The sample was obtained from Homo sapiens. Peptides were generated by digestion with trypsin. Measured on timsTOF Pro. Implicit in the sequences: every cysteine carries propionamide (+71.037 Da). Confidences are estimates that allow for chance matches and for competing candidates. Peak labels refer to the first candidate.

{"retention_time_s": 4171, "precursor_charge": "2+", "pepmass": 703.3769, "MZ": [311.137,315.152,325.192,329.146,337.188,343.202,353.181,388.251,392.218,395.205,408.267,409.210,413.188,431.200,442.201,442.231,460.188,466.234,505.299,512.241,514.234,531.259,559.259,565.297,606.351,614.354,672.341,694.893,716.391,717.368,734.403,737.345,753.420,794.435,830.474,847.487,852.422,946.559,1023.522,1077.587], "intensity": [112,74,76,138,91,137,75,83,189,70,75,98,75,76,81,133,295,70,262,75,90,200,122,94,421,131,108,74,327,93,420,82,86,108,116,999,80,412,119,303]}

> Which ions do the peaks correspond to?
y8 (847.487) | y6 (606.351) | y7 (734.403) | y9 (946.559) | y7-H2O (716.391) | y10 (1077.587) | b5 (460.188) | y5 (505.299) | a6 (531.259) | y4 (392.218) | b4 (329.146) | b6 (559.259) | y8-NH3 (830.474) | b4-H2O (311.137) | b7 (672.341) | y7-NH3 (717.368) | int. AEMV (431.200)

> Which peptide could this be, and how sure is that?
GAAEMVLQTISASK
Confidence: firm

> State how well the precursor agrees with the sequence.
We calculate m/z 703.3714, so the error is +7.8 ppm.

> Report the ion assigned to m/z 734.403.
The ion y7 accounts for m/z 734.403: the last 7 residues (QTISASK), charge 1+.

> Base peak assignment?
The ion observed at m/z 847.487 is y8. It represents the last 8 residues (LQTISASK), charge 1+.